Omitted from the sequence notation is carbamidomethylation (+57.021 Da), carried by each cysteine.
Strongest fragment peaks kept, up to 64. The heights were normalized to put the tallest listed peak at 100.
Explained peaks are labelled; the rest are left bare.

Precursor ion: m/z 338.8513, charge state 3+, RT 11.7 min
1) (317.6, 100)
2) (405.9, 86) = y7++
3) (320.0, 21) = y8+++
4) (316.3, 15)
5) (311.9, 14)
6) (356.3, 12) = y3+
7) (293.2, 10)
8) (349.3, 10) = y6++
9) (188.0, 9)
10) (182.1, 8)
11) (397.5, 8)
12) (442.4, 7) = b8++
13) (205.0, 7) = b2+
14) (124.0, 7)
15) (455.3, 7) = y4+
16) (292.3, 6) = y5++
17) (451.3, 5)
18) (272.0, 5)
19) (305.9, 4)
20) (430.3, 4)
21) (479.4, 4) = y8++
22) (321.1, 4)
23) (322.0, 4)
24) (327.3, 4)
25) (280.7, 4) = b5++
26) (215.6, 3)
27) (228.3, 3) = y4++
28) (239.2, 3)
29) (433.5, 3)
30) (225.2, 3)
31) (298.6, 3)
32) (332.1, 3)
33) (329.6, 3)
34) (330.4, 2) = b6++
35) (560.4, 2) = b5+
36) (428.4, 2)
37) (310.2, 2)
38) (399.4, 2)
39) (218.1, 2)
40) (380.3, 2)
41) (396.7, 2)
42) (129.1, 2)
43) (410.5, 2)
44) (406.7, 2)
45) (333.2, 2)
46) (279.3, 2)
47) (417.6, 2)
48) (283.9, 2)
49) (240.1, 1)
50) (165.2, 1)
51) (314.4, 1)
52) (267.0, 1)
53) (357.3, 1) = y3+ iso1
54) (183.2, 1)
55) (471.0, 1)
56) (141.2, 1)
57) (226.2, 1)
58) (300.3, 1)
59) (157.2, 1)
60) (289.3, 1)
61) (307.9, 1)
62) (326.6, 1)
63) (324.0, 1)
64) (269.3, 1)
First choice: GM(ox)INKVSHL
ID confidence: high
Elemental formula: C43H75N13O13S; Calculated monoisotopic mass: 1013.5328 Da; Share of listed intensity explained: 40%; Bonds covered: 7 of 8; Protein match: Large ribosomal subunit protein uL30 (rpmD, P19947); Protein's organism: Bacillus subtilis; Neutral mass: 1013.532 Da

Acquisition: Organism: Bacillus subtilis subsp. subtilis str. 168. Cells sonicated; optional small-protein enrichment on 8.5 nm pore styrene-divinylbenzene resin; TCEP/iodoacetamide; digestion with trypsin, Lys-C or Arg-C (RapiGest in main experiment); C18 tips; nanoLC C18 20 cm; top20 CID on Orbitrap Elite or top10 HCD on Q Exactive. Experimental condition: strain: 168 trp+; material: cells (intracellular proteins); extract: Arg-C digest; method: LTQ Orbitrap Elite, CID. Proteins were digested with trypsin. How were the ions fragmented? By CID. MS2 resolution: low (0.5 m/z tolerance).